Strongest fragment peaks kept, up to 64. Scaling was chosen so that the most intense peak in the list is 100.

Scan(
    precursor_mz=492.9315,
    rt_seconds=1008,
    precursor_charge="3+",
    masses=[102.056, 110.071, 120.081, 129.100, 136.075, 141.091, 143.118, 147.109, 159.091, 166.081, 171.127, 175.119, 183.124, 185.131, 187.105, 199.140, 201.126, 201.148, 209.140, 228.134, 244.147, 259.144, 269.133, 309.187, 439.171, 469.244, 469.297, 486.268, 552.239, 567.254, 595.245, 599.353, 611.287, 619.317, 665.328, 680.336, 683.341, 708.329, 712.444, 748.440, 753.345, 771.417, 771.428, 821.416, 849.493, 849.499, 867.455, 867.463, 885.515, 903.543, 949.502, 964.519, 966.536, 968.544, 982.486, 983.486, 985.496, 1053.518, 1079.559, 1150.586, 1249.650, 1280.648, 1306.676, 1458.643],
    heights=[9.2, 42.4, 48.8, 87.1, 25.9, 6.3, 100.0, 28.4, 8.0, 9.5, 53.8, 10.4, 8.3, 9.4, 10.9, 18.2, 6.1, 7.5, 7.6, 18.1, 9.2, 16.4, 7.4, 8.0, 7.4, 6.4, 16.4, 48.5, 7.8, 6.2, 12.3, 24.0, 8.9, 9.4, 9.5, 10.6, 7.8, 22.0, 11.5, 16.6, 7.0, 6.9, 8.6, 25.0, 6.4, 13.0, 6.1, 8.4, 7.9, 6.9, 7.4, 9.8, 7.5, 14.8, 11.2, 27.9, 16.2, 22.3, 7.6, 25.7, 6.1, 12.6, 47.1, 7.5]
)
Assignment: AVGVADDHILPGNAK
Posterior probability: 0.99
Calculated mass: 1475.7732 Da
Explained intensity: 33%
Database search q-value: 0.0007
Residues whose order the peaks leave open: A1-V2, P11-K15
Peak assignments:
y5 486.27
y6 599.35
y7 712.44
y8 849.49
y9 964.52
y10 1079.56
y11 1150.59
y12 1249.65
y13 1306.68
b3 228.13
y2-NH3 201.13
y5-NH3 469.24
b4-H2O 309.19
a2 143.12
immonium H 110.07

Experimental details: Proteolysis was carried out with trypsin.